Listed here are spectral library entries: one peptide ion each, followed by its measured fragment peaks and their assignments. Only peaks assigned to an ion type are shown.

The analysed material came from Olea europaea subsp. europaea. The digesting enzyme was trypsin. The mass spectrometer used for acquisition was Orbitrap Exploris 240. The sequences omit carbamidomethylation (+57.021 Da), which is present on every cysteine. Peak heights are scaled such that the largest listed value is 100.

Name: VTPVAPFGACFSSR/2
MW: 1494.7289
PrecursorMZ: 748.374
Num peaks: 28
120.081 18 immonium F
129.065 3 int. GA
141.102 4 int. AP-CO
169.097 5 int. AP
169.133 38 int. PV-CO
171.113 5 int. VA
173.128 11 a2
175.119 10 y1
197.128 35 int. PV
201.124 8 b2
245.129 3 y2-NH3
268.165 32 int. PVA
280.167 6 b3-H2O
298.176 4 b3
369.213 3 int. TPVA
468.281 3 b5
514.734 17 y9^2
550.252 11 y10^2
648.315 5 y12^2
656.285 5 y5
784.338 11 y7
931.407 12 y8
1010.450 3 y9-H2O
1011.443 4 y9-NH3
1028.460 100 y9
1099.500 35 y10
1198.575 8 y11
1295.625 16 y12
Reliability: 0.99

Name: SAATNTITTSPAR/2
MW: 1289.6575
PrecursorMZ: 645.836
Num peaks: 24
131.082 24 a2
159.076 54 b2
173.092 11 int. AT
175.119 25 y1
185.092 11 int. SP
216.098 11 int. TN
230.114 28 b3
286.139 10 int. TSP
299.135 9 int. TNT-H2O
317.144 8 int. TNT
326.183 9 y3-NH3
331.161 12 b4
343.208 18 y3
358.175 6 int. AATN
430.240 19 y4
528.241 7 b6-H2O
531.289 26 y5
632.335 100 y6
745.419 47 y7
846.471 44 y8
943.487 11 y9-NH3
960.514 54 y9
1061.552 26 y10
1132.581 12 y11
Reliability: 0.99

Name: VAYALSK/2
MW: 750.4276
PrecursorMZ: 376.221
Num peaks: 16
129.102 48 y1-H2O
130.087 19 y1-NH3
136.076 100 immonium Y
143.118 84 a2
147.112 39 y1
171.113 39 b2
201.124 14 y4-NH3^2
207.112 23 int. AY-CO
216.135 17 y2-H2O
234.145 82 y2
235.108 52 int. AY
306.145 47 int. AYA
347.228 38 y3
418.266 38 y4
581.330 59 y5
652.367 69 y6
Reliability: 0.99